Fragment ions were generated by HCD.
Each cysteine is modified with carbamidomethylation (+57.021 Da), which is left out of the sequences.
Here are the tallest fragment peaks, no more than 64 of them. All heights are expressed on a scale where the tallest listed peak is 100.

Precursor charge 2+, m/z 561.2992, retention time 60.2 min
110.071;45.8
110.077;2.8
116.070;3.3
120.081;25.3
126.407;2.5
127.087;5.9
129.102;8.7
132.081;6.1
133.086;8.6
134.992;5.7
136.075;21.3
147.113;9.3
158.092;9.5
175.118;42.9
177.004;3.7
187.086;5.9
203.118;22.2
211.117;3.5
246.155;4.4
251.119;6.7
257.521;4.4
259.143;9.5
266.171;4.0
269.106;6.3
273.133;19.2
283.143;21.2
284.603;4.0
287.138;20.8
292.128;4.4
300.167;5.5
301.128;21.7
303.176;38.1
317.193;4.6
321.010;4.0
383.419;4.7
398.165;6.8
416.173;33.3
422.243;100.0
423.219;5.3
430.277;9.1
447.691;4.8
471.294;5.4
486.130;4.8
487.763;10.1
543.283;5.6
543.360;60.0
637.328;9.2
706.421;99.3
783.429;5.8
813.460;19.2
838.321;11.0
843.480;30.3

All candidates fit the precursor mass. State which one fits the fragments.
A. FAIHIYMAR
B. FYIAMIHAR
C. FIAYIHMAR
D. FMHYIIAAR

Option D: FMHYIIAAR. Looking at matched b and y ions, we get 3 for A, 3 for B, 3 for C and 10 for D.

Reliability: confident, 99%
Fragment ions:
422.24: y7++
706.42: y6+
543.36: y5+
110.07: Imm-H
175.12: y1+
416.17: b3+
843.48: y7+
120.08: Imm-F
301.13: int(HY)
136.08: Imm-Y
273.13: int(HY-CO)
487.76: y8++
158.09: y1-NH3+
430.28: y4+
398.17: b3-H2O+
251.12: a2+
269.11: int(MH)
300.17: y3-NH3+
317.19: y3+
246.16: y2+